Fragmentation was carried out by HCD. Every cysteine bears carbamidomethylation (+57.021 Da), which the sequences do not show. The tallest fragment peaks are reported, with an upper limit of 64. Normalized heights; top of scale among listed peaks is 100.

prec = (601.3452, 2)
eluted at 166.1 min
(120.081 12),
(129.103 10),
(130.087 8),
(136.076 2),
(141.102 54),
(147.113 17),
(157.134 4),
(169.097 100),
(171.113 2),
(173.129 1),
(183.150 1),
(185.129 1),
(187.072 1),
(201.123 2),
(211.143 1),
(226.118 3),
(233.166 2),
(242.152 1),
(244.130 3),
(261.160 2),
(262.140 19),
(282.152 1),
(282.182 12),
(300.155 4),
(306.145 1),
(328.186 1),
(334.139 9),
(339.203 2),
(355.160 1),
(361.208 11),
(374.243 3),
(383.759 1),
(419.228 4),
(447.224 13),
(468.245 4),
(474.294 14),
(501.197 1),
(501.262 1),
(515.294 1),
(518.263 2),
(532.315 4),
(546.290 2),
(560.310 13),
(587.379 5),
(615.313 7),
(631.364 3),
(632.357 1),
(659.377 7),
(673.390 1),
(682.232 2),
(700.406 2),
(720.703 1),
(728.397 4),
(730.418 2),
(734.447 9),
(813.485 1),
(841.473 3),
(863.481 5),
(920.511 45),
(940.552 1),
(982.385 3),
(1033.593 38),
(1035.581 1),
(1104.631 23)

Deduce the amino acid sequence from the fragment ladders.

The 2+ precursor ion, m/z 601.3452, has neutral mass 1200.676 Da.

y-ion series, C-terminus onward, starting at 19.018 (water plus a proton):
y1 147.113: +128.095 = K
y2 262.140: +115.027 = D
y3 361.208: +99.068 = V
y4 474.294: +113.086 = L/I
y5 587.379: +113.085 = L/I
y6 734.447: +147.068 = F
y7 863.481: +129.034 = E
y8 920.511: +57.030 = G
y9 1033.593: +113.082 = L/I
y10 1104.631: +71.038 = A
Last y -> MH+ (whole peptide): 97.05 = P

b series, read from the N-terminus, starting from a proton (1.007):
b2 169.097: +168.090 = a gap (could be A + P, in either order)
b3 282.182: +113.085 = L/I
b4 339.203: +57.021 = G
b5 468.245: +129.042 = E
b6 615.313: +147.068 = F
b7 728.397: +113.084 = L/I
b9 940.552: +212.155 = a gap (could be L/I + V, in either order)
Going from the last b ion to the whole peptide (MH+ minus water): 243.12 = a gap (could be D + K, or G + W, or R + S, in either order)

PAIGEFILVDK matches; calculated mass 1200.675 Da. Caveat: nothing in these steps tells L from I.

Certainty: high
Interpreted peaks: 169.097 [b2]; 141.102 [a2]; 920.511 [y8]; 1033.593 [y9]; 1104.631 [y10]; 262.140 [y2]; 147.113 [y1]; 474.294 [y4]; 447.224 [internal IGEF]; 282.182 [b3]; 120.081 [immonium F]; 361.208 [y3]; 129.103 [y1-H2O]; 734.447 [y6]; 334.139 [internal GEF]; 130.087 [y1-NH3]; 615.313 [b6]; 587.379 [y5]; 863.481 [y7]; 468.245 [b5]; 728.397 [b7]; 157.134 [internal AI-CO]; 300.155 [internal IGE]; 374.243 [internal FIL]; 244.130 [y2-H2O]; 339.203 [b4]; 700.406 [a7]; 261.160 [internal FI]; 233.166 [internal FI-CO]; 171.113 [internal IG]; 187.072 [internal GE]; 940.552 [b9]; 185.129 [internal AI]; 328.186 [internal LVD]; 242.152 [internal AIG]